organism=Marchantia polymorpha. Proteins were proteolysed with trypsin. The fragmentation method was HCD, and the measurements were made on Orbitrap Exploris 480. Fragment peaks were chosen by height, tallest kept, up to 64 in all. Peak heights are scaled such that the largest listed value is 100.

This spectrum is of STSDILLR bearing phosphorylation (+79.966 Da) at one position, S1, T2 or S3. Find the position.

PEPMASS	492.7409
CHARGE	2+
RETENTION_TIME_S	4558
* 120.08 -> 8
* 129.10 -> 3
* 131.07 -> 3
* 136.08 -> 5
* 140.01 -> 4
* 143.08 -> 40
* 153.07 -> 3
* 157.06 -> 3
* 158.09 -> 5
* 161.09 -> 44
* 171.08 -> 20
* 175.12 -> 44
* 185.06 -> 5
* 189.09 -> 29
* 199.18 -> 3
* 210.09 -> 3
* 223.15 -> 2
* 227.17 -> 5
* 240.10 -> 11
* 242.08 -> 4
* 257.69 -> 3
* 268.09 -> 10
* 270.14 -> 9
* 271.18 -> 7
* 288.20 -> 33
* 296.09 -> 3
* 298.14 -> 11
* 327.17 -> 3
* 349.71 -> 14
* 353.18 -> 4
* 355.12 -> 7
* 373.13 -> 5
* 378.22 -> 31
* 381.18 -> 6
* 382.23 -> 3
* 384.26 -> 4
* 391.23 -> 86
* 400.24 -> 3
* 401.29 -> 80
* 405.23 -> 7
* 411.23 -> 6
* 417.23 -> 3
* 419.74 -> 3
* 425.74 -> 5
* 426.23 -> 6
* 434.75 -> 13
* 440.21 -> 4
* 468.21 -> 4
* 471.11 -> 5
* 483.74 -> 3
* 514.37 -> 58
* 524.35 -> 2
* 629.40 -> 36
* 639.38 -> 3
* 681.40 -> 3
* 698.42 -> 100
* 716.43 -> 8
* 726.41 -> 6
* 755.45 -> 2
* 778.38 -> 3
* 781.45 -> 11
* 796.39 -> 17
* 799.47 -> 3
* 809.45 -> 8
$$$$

The modified residue is S3: STS[Phospho]DILLR. Evidence: b2 at 189.09 and y6 at 796.39. Fits S3. Does not fit T2. S3 accounts for b2 at 189.09 and y6 at 796.39, which S1 cannot do.

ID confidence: confident, 99%
What each peak is: y1 175.12, y2 288.20, y3 401.29, y4 514.37, y4++ 257.69, y5 629.40, y6 796.39, b2 189.09, b4 471.11, y1-NH3 158.09, y2-NH3 271.18, y3-NH3 384.26, y6-H3PO4 698.42, y6-H2O 778.38, y6-H3PO4++ 349.71, y7-H3PO4 799.47, y7-H3PO4++ 400.24, b2-H2O 171.08, b4-H3PO4 373.13, a2 161.09, parent-H2O++ 483.74, internal-IL-CO 199.18, internal-IL 227.17